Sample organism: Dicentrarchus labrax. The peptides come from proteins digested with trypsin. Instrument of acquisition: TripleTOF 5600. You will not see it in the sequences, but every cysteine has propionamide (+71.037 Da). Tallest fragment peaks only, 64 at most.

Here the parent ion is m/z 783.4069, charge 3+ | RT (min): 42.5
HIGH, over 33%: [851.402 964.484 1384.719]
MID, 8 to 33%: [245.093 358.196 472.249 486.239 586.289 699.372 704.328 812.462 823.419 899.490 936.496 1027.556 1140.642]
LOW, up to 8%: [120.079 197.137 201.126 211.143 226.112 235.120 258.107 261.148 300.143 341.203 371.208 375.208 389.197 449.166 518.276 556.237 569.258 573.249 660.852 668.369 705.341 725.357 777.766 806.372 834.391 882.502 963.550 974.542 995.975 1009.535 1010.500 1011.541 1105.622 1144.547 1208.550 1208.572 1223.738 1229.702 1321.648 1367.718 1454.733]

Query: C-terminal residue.
Residue: lysine (K).

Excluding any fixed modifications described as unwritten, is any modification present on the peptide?
Yes, report oxidation on M10.

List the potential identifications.
RVDFEGFLPM[Oxidation]LQSIINNPNK, secure

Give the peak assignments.
b2-NH3 2+ 120.079
int. LP 211.143
int. PM[Oxidation] 245.093
b3 371.208
int. DFEG 449.166
y4 472.249
int. PM[Oxidation]LQ 486.239
b4 518.276
y5-NH3 569.258
y5 586.289
y6 699.372
b6 704.328
b12 2+ 725.357
y7 812.462
b7-NH3 834.391
b7 851.402
y8 899.490
a8 936.496
b8 964.484
y9-H2O 1009.535
y9 1027.556
y10 1140.642
b10 1208.572
b11 1321.648
y12-NH3 1367.718
y12 1384.719